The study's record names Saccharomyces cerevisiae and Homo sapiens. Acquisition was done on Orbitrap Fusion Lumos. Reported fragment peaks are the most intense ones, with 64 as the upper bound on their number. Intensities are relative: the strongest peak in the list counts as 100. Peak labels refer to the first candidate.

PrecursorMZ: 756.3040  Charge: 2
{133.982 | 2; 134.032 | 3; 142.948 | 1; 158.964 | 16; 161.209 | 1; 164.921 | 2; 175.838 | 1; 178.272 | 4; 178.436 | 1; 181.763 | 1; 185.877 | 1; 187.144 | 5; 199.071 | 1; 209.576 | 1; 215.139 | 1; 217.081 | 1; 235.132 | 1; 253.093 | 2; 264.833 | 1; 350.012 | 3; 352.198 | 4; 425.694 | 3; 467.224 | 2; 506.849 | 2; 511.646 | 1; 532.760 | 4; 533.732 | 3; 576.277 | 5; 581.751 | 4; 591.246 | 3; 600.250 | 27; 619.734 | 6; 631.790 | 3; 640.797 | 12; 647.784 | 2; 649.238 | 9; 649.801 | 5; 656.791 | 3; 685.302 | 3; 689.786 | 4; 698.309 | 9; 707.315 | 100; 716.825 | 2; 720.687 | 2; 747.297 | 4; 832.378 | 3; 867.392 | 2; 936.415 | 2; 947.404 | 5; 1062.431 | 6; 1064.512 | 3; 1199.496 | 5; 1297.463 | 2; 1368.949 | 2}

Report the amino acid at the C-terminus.
Aspartate, D.

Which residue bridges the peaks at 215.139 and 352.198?
That is a gap of 137.059, so it matches histidine (H) (residue mass 137.059).

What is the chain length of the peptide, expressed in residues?
Its length is 12 residues.

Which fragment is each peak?
187.144 [a2] | 199.071 [internal SE-H2O] | 215.139 [b2] | 217.081 [internal SE] | 253.093 [internal HD] | 352.198 [b3] | 467.224 [b4] | 532.760 [b9-H3PO4²⁺] | 576.277 [b10-H3PO4²⁺] | 581.751 [b9²⁺] | 600.250 [y10-H3PO4²⁺] | 640.797 [b11-H3PO4²⁺] | 649.238 [y10²⁺] | 656.791 [y11-H3PO4²⁺] | 689.786 [b11²⁺] | 707.315 [prec-H3PO4²⁺] | 747.297 [prec-H2O²⁺] | 832.378 [y7-H3PO4] | 867.392 [b7] | 936.415 [b8-H3PO4] | 947.404 [y8-H3PO4] | 1062.431 [y9-H3PO4] | 1064.512 [b9-H3PO4] | 1199.496 [y10-H3PO4] | 1297.463 [y10]

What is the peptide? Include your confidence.
1. TLHDDRES[Phospho]KSED	0.98

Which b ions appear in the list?
b2, b3, b4, b7, b9 and b11.

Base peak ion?
Ion prec-H3PO4²⁺ is the peak at m/z 707.315: the whole peptide after loss of phosphoric acid.

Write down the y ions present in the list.
y10.

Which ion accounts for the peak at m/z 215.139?
You are looking at b2 at m/z 215.139, which corresponds to the first 2 residues (TL), charge 1+.